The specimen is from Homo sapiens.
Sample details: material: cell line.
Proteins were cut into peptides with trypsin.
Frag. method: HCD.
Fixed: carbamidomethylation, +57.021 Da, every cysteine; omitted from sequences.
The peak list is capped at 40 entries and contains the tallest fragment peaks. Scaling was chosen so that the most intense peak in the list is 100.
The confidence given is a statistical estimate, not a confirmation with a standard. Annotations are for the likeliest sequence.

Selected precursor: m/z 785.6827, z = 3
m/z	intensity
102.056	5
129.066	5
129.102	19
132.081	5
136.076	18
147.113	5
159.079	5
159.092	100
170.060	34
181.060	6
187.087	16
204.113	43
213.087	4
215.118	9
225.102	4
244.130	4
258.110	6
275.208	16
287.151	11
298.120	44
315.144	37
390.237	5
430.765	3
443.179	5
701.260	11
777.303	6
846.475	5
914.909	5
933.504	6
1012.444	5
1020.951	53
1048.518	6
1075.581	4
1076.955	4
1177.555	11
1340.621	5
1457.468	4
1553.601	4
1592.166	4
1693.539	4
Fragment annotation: y1 at 147.113; y2 at 275.208; y3 at 390.237; y8 at 846.475; y9 at 933.504; y10 at 1048.518; y11 at 1177.555; y12 at 1340.621; y16++ at 914.909; y18++ at 1020.951; b2 at 315.144; y1-H2O at 129.102; y18-NH3++ at 1012.444; b2-NH3 at 298.120; a2 at 287.151; PD internal at 213.087; N[+0.9840]K internal at 244.130; PDTE internal at 443.179; PDTEEE internal at 701.260; imm. E at 102.056; imm. Y at 136.076; imm. W at 159.092
Top hit: WQPDTEEEYEDSSGNVVN[+0.9840]KK (prob. 0.98)
Mods: deamidation on N18; Intensity explained: 70%; Bond coverage: 10 of 19; Order taken from the database: W1-Q2, P3-D4, T5-E8, S13-V17